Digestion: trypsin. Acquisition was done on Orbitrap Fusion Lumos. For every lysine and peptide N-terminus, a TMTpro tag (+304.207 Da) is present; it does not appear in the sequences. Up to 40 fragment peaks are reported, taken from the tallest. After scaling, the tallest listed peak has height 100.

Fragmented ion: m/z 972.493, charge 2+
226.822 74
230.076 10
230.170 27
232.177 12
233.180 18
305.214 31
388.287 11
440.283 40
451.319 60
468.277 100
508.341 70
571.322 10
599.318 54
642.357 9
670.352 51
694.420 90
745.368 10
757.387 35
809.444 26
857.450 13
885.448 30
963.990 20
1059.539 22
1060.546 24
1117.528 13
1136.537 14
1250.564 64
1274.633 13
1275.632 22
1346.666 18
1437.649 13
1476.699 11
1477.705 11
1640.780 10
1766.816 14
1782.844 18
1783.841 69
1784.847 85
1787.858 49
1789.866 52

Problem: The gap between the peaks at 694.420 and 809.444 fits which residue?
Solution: Here the gap is 115.024, a match for aspartate (D) with its residue mass of 115.027.

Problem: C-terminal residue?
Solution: Lysine [K].

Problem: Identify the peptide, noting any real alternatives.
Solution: YMASQSYDWGK (very high)

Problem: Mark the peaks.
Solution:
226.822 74 ?
230.076 10 ?
230.170 27 ?
232.177 12 ?
233.180 18 ?
305.214 31 whole tag
388.287 11 ?
440.283 40 a1
451.319 60 y1
468.277 100 b1
508.341 70 y2
571.322 10 a2
599.318 54 b2
642.357 9 a3
670.352 51 b3
694.420 90 y3
745.368 10 ?
757.387 35 b4
809.444 26 y4
857.450 13 a5
885.448 30 b5
963.990 20 ?
1059.539 22 y6
1060.546 24 y6 iso1
1117.528 13 b7-18
1136.537 14 ?
1250.564 64 b8
1274.633 13 y8
1275.632 22 ?
1346.666 18 ?
1437.649 13 ?
1476.699 11 y10
1477.705 11 y10 iso1
1640.780 10 ?
1766.816 14 ?
1782.844 18 ?
1783.841 69 ?
1784.847 85 ?
1787.858 49 ?
1789.866 52 ?